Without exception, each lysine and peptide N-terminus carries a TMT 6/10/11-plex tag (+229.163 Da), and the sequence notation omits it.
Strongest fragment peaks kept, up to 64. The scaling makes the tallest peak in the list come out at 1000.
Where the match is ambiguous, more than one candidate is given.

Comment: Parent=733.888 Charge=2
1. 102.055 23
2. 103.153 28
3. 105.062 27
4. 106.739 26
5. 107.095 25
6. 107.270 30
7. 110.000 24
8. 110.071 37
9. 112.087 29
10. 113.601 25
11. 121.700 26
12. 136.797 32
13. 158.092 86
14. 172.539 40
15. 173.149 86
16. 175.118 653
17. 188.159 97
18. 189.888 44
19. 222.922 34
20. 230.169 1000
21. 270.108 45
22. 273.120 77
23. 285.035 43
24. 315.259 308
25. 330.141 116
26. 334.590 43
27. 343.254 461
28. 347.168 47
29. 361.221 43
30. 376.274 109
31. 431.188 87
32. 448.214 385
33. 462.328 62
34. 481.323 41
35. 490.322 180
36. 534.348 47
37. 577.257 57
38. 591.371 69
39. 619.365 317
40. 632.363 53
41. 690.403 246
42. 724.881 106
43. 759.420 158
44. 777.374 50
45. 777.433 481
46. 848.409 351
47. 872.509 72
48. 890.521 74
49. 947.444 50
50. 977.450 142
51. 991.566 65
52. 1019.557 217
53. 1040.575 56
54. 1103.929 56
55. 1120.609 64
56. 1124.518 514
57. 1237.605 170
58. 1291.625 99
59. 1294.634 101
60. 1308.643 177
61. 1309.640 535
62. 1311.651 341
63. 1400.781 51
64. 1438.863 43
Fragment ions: 175.118 y1 | 347.168 y3 | 448.214 y4 | 577.257 y5 | 777.374 y7 | 848.409 y8 | 977.450 y9 | 1124.518 y10 | 343.254 b1 | 490.322 b2 | 619.365 b3 | 690.403 b4 | 777.433 b5 | 890.521 b6 | 1019.557 b7 | 1120.609 b8 | 158.092 y1-NH3 | 273.120 y2-NH3 | 330.141 y3-NH3 | 431.188 y4-NH3 | 759.420 b5-H2O | 872.509 b6-H2O | 315.259 a1 | 462.328 a2 | 591.371 a3 | 991.566 a7 | 724.881 p-H2O++ | 102.055 imm E | 112.087 imm R-NH3 | 230.169 intact tag
Sequences that fit: {"LFEASIETGDR": "high, 99%"}
Molecular formula: C61[13C]4H104N15[15N]O22; Calculated monoisotopic mass: 1465.7616 Da; Explained intensity: 71%; Taxon: Canis lupus; Observed mass: 1465.761 Da

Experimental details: Sampled organism(s): Canis lupus familiaris. The sample was digested using trypsin. Mass spectrometer used: Orbitrap Fusion Lumos.